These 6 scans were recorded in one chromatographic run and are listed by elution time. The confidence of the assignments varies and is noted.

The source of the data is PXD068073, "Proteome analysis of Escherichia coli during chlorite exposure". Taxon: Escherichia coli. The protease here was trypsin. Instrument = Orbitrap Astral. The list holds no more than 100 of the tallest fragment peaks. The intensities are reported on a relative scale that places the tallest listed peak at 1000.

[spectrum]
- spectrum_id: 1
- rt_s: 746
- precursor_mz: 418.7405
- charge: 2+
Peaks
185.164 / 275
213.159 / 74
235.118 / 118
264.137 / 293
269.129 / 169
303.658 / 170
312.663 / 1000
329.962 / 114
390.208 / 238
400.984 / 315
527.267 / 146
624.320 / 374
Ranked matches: {"VLPHGTGR": "75%", "something unlisted": "25%"}
Observed mass: 835.466 Da
Ions assigned: y6++ = 312.66; y6 = 624.32; y5++ = 264.14; a2 = 185.16; y4 = 390.21; y6-H2O++ = 303.66; y5 = 527.27; int. PH = 235.12; b2 = 213.16

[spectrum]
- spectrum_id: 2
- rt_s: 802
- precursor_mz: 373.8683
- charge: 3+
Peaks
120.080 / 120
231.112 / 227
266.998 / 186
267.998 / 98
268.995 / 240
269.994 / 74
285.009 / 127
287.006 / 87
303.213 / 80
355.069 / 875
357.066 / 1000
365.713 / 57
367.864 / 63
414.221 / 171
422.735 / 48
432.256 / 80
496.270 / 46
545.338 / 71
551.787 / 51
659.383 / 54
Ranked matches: {"QFNANLEKR": "75%", "something unlisted": "25%"}
Observed mass: 1118.583 Da
Ions assigned: y7-NH3++ = 414.22; imm. F = 120.08; y2 = 303.21; y3 = 432.26; y4 = 545.34; parent-H2O+++ = 367.86; y6++ = 365.71; y5 = 659.38; y7++ = 422.74; y8++ = 496.27

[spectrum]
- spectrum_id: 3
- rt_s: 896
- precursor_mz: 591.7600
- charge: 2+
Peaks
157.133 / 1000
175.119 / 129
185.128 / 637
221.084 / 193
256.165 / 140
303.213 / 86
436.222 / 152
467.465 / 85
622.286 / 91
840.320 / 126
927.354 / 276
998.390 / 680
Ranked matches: {"AIASDCADGMTK": "90%"}
Modifications: none | Theoretical neutral mass: 1181.5057 Da | Share of listed intensity explained: 86% | Observed mass: 1181.505 Da
Ions assigned: a2 = 157.13; y10 = 998.39; b2 = 185.13; y9 = 927.35; y4 = 436.22; b3 = 256.17; y8 = 840.32; y6 = 622.29

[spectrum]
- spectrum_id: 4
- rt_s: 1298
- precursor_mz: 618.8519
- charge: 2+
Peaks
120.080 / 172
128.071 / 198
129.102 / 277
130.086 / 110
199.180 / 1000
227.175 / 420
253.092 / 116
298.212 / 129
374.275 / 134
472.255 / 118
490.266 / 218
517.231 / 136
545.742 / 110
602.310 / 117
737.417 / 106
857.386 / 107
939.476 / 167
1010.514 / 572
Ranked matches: {"IIASDTFDKVK": "70%", "something unlisted": "30%"}
Observed mass: 1235.689 Da
Ions assigned: a2 = 199.18; y9 = 1010.51; b2 = 227.18; y1-H2O = 129.10; int. FDKV = 490.27; imm. F = 120.08; y8 = 939.48; y3 = 374.28; b3 = 298.21; y1-NH3 = 130.09; y6 = 737.42

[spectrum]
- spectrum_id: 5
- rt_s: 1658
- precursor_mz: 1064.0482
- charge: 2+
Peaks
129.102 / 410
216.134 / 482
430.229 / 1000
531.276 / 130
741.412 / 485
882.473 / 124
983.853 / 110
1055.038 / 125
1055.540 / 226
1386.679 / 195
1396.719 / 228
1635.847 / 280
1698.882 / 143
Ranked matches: {"EFSKPAAWQNNLPLTPADK": "90%"}
Modifications: none | Theoretical neutral mass: 2126.0797 Da | Share of listed intensity explained: 94% | Observed mass: 2126.082 Da
Ions assigned: y4 = 430.23; y7 = 741.41; int. SK = 216.13; y1-H2O = 129.10; y15 = 1635.85; y12 = 1396.72; parent-NH3++ = 1055.54; b12 = 1386.68; y5 = 531.28; parent-H2O++ = 1055.04; y16++ = 882.47

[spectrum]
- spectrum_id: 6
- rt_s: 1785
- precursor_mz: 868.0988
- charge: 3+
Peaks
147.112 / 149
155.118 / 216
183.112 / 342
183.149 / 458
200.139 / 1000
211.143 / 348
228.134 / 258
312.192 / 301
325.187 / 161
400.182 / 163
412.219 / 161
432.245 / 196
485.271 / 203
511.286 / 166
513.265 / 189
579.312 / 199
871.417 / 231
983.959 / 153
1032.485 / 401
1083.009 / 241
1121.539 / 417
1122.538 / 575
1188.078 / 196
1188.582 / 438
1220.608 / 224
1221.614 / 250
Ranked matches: {"NLPLTPADKVSGYNNFYEFGLDK": "90%"}
Modifications: none | Theoretical neutral mass: 2601.2751 Da | Share of listed intensity explained: 66% | Observed mass: 2601.275 Da
Ions assigned: a2 = 200.14; int. LP-CO = 183.15; y21++ isotope = 1188.58; y18++ = 1032.49; int. LP = 211.14; int. PLT = 312.19; b2 = 228.13; y19++ = 1083.01; y7 = 871.42; y5 = 579.31; y4 = 432.25; y21++ = 1188.08; int. PADKV = 511.29; int. PADK = 412.22; b3 = 325.19; y17++ = 983.96; y1 = 147.11